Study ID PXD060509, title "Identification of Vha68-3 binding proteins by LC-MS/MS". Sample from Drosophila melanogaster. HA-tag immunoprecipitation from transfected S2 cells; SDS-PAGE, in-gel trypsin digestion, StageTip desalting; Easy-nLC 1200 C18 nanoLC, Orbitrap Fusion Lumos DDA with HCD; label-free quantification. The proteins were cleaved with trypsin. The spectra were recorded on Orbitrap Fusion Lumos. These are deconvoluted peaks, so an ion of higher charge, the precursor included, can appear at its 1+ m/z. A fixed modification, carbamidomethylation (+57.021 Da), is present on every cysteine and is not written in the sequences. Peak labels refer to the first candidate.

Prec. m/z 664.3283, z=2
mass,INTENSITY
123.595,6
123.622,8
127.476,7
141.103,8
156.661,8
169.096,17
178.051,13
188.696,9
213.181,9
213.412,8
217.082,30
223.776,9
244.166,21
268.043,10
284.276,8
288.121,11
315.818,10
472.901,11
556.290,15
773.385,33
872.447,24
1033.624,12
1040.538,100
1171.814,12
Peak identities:
ion	m/z
y_2	244.17
y_8	773.39
y_9	872.45
y_11	1040.54
y_12^2+	556.29
b_2	217.08
b_3	288.12
internal AP-28	141.10
internal AP	169.10
First choice: TDAPAVNGDAATPK [probable, 90%]
PTMs: none
Molecular formula: C55H90N16O22
Precursor error: +0.4 ppm
Taxon: Drosophila melanogaster